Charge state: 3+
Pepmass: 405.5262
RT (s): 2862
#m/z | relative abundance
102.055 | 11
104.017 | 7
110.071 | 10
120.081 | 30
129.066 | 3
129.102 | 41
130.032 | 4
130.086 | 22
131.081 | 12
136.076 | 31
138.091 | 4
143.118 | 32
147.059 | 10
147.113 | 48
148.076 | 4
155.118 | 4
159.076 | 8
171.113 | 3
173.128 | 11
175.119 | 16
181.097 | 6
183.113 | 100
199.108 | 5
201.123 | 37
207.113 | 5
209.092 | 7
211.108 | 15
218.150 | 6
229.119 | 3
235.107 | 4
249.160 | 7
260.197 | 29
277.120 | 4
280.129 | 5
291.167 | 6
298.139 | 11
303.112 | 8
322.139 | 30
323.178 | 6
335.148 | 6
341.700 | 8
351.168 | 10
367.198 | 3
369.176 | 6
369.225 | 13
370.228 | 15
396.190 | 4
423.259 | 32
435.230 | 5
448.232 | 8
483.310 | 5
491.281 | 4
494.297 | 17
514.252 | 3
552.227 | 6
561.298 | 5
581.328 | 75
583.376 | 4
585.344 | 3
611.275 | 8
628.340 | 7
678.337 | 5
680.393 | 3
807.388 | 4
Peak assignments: Imm-E = 102.055, Imm-F = 120.081, y(1) = 175.119, y(4)++ = 298.139, y(2) = 335.148, y(3) = 448.232, y(5)-CH4SO = 678.337
Assignment: TNKEFM[Oxidation]LC[Carbamidomethyl]R (prob. 90%)
Modifications: oxidation on M6 and carbamidomethylation on C8
Calculated mass: 1213.5584 Da
Mass error: -1.3 ppm
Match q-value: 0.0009
Source protein: NADH dehydrogenase [ubiquinone] 1 alpha subcomplex subunit 8 (Ndufa8, Q9DCJ5)
Position in protein: 39-47
Protein's organism: Mus musculus

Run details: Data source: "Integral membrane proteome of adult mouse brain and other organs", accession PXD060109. The sample comes from Mus musculus. Membrane preparations extracted with 100 mM Na2CO3 pH 11, pellets solubilized in ComplexioLyte91, short SDS-PAGE, in-gel tryptic digestion; nanoLC C18 reversed-phase, LTQ Orbitrap XL (also Q Exactive HF-X), label-free quantification. Sample details: genotype: wild type; material: heart; extract: integral membrane fraction (carbonate-extracted); time: adult. Proteins were subjected to digestion with trypsin.